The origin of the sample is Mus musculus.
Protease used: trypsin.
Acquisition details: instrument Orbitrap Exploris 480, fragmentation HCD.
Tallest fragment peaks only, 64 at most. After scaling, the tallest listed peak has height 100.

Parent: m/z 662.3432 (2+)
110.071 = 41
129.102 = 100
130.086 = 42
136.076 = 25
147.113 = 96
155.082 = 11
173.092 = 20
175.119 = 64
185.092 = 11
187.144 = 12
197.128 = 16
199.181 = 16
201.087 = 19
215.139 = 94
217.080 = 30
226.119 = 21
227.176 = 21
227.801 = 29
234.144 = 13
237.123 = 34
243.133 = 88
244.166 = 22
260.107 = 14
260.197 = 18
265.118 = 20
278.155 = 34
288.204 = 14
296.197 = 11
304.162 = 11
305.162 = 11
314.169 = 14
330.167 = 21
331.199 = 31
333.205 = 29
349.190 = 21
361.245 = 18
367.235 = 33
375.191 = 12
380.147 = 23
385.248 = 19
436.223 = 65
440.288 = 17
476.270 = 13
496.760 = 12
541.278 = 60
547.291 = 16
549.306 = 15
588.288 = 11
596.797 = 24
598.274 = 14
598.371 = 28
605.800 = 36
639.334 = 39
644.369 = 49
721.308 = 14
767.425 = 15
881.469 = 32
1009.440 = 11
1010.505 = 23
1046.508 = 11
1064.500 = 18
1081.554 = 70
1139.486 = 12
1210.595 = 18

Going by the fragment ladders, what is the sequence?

At charge 2+, a precursor m/z of 662.3432 gives a neutral mass of 1322.672 Da.

y series (read from the C-terminus; start 19.018, water plus a proton):
y1 147.113: +128.095 = K
y2 260.197: +113.084 = L/I
y3 361.245: +101.048 = T
y4 476.270: +115.025 = D
y5 639.334: +163.064 = Y
y6 767.425: +128.091 = K
y7 881.469: +114.044 = N
y8 1010.505: +129.036 = E
y9 1081.554: +71.049 = A
y10 1210.595: +129.041 = E
From the final y ion to the whole peptide (MH+): 113.08 = L/I

Here is the b series, read from the N-terminus and starting from a proton (1.007):
b2 243.133: +242.126 = possibly E + L/I, or K + N
b3 314.169: +71.036 = A
b(n) 1064.500: +750.331 = an unresolved gap
Taking water and the last b ion from MH+ leaves 241.17 = possibly K + L/I

The matching peptide is IEAENKYDTIK; 1322.672 Da is its calculated mass. Note that the steps do not separate L from I.

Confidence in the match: high
Peak annotations: y1-18 at 129.102; y1 at 147.113; a2 at 215.139; b2 at 243.133; y9 at 1081.554; y9^2 at 541.278; y1-17 at 130.086; y5 at 639.334; y10^2 at 605.800; y7 at 881.469; internal DT at 217.080; Imm-Y at 136.076; y10-18^2 at 596.797; y8 at 1010.505; internal YDT at 380.147; internal DTI at 330.167; internal EA-28 at 173.092; internal EA at 201.087; y2 at 260.197; y10 at 1210.595; b9 at 1064.500; y3 at 361.245; y6 at 767.425; b3 at 314.169; y4 at 476.270; y8-18^2 at 496.760